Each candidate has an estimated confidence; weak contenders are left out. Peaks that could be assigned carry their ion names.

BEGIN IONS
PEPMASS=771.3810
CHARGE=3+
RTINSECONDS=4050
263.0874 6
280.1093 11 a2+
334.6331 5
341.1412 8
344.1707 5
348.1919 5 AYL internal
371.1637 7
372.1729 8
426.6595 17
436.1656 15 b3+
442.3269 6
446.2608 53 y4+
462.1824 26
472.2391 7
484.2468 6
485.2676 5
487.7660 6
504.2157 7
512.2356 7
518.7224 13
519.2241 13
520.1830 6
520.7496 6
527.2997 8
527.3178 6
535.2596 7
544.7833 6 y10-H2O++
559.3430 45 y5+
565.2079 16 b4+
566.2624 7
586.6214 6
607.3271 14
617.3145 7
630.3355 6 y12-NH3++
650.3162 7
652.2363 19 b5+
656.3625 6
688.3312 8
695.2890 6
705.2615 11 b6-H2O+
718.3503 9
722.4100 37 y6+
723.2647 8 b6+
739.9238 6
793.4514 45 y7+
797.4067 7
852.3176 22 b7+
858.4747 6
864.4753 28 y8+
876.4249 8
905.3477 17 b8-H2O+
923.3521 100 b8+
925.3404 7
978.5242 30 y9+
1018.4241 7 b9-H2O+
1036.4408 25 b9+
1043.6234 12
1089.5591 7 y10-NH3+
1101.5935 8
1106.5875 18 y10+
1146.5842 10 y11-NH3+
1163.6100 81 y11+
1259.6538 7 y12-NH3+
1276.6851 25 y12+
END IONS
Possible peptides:
1. C[Carbamidomethyl]FQESAEAILGQNAAYLGELK - 0.99
Modifications: carbamidomethylation on C1
Chemical formula: C101H158N26O34S
Theoretical neutral mass: 2311.1154 Da
Mass error: +2.5 ppm
Intensity explained: 68%
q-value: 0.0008
Source protein: Replication protein A 70 kDa DNA-binding subunit (RPA1, P27694)
Residues: 531-551
Taxon: Homo sapiens
Order taken from the database: C1-Q3, G18-K21

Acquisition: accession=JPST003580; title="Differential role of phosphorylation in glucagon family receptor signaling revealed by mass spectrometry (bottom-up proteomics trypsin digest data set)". This one is from Homo sapiens. Enzymatic digestion was performed using trypsin.